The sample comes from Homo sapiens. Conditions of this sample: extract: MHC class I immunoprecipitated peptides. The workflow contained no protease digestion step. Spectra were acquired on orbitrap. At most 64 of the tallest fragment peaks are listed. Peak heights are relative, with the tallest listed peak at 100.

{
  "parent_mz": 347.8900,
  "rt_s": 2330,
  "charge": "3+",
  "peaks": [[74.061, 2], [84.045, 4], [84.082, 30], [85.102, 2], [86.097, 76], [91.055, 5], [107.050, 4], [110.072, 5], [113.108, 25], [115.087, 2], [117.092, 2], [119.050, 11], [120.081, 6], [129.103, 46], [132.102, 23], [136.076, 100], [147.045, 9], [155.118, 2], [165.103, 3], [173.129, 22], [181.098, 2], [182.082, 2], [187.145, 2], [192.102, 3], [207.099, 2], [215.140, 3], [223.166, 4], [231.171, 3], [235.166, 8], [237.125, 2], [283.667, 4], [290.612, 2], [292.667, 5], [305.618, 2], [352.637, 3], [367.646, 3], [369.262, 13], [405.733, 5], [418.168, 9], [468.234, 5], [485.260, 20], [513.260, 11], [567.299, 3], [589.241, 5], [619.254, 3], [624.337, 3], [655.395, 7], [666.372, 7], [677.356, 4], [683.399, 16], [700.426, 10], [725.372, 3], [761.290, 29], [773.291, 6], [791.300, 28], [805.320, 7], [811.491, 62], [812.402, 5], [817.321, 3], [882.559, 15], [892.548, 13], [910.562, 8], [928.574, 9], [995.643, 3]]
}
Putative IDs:
- RRGDVVKVL, probability 99%
Modified residues: none
Cleavages seen: 5 of 8
Taxon: Homo sapiens
Observed mass: 1040.648 Da
Residues whose order the peaks leave open: R1-D4
Ions assigned:
| m/z | ion |
|---|---|
| 84.082 | K-NH3 immonium |
| 86.097 | L/I immonium |
| 132.102 | y1 |
| 231.171 | y2 |
| 283.667 | b5-H2O²⁺ |
| 292.667 | b5²⁺ |
| 468.234 | b4-NH3 |
| 485.260 | b4 |
| 567.299 | b5-NH3 |
| 666.372 | b6-NH3 |
| 683.399 | b6 |
| 811.491 | b7 |
| 892.548 | b8-H2O |
| 910.562 | b8 |